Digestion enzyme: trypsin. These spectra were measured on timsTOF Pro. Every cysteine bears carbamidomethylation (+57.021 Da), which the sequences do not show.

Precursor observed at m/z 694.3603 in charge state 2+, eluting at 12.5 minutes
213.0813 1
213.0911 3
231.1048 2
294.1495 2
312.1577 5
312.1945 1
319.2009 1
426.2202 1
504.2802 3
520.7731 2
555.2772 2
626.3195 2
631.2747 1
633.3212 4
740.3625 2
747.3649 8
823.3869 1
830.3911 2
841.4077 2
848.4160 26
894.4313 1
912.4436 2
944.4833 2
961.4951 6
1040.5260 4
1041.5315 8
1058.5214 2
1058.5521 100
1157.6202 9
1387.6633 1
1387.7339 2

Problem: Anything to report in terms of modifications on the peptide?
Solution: None to report.

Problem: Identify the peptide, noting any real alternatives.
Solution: ETVPITNEANTAK, probability 99%

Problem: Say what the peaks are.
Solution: y10 = 1058.5521, y8 = 848.4160, y11 = 1157.6202, y10-NH3 = 1041.5315, y7 = 747.3649, y9 = 961.4951, b3-H2O = 312.1577, y6 = 633.3212, y5 = 504.2802, b2-H2O = 213.0911, internal PITNE = 555.2772, internal PITNEA = 626.3195, y9-NH3 = 944.4833, y10-H2O^2 = 520.7731, internal PIT = 312.1945, y3 = 319.2009

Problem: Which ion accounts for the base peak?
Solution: At m/z 1058.5521 the ion is y10, which denotes the last 10 residues (PITNEANTAK), charge 1+.

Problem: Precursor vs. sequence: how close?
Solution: The m/z calculates to 694.3568, so the error is +5.0 ppm.